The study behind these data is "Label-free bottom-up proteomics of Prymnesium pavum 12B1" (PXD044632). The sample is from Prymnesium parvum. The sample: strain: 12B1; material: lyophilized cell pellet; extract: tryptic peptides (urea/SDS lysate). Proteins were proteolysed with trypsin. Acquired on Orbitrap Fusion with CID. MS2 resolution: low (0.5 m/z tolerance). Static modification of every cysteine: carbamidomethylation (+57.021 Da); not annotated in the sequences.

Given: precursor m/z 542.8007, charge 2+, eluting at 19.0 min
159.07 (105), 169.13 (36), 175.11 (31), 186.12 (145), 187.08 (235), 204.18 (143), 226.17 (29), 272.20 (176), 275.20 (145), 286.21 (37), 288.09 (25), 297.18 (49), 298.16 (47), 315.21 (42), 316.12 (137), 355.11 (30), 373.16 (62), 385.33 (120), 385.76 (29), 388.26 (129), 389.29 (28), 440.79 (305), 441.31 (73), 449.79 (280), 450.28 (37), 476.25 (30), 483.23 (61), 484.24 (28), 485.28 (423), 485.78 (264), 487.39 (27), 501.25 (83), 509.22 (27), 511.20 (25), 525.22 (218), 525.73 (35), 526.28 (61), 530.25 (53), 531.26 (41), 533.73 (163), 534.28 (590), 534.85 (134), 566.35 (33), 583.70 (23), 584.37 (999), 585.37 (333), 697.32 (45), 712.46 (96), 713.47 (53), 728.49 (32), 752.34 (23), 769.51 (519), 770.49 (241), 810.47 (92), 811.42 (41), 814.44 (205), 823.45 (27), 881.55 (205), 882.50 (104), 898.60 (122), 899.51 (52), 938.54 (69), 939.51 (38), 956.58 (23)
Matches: {"DAEGKPVLAGK": 0.99}
Mods: none; Molecular formula: C47H81N13O16; Precursor mass error: -5.1 ppm; Matched intensity: 71%; Bonds covered: 10 of 10; From protein: DJ-1/PfpI domain-containing protein (AB1Y20_009206, A0AB34K010); Protein positions: 229-239; Protein's organism: Prymnesium parvum; Neutral mass: 1083.587 Da
Assignments:
159.07 105 a2
169.13 36 b2-H2O
175.11 31 ?
186.12 145 y2-H2O
187.08 235 b2
204.18 143 y2
226.17 29 ?
272.20 176 ?
275.20 145 y3
286.21 37 ?
288.09 25 a3
297.18 49 ?
298.16 47 ?
315.21 42 ?
316.12 137 b3
355.11 30 b4-H2O
373.16 62 b4
385.33 120 y8 2+
385.76 29 ?
388.26 129 y4
389.29 28 y4 iso1
440.79 305 ?
441.31 73 ?
449.79 280 y9 2+
450.28 37 ?
476.25 30 ?
483.23 61 b5-H2O
484.24 28 ?
485.28 423 y10 2+
485.78 264 ?
487.39 27 y5
501.25 83 b5
509.22 27 ?
511.20 25 ?
525.22 218 ?
525.73 35 ?
526.28 61 ?
530.25 53 ?
531.26 41 ?
533.73 163 ?
534.28 590 p-H2O 2+
534.85 134 ?
566.35 33 y6-H2O
583.70 23 ?
584.37 999 y6
585.37 333 y6 iso1
697.32 45 b7
712.46 96 y7
713.47 53 y7 iso1
728.49 32 ?
752.34 23 ?
769.51 519 y8
770.49 241 y8 iso1
810.47 92 b8
811.42 41 b8 iso1
814.44 205 ?
823.45 27 ?
881.55 205 b9 or y9-NH3
882.50 104 ?
898.60 122 y9
899.51 52 y9 iso1
938.54 69 b10
939.51 38 b10 iso1
956.58 23 ?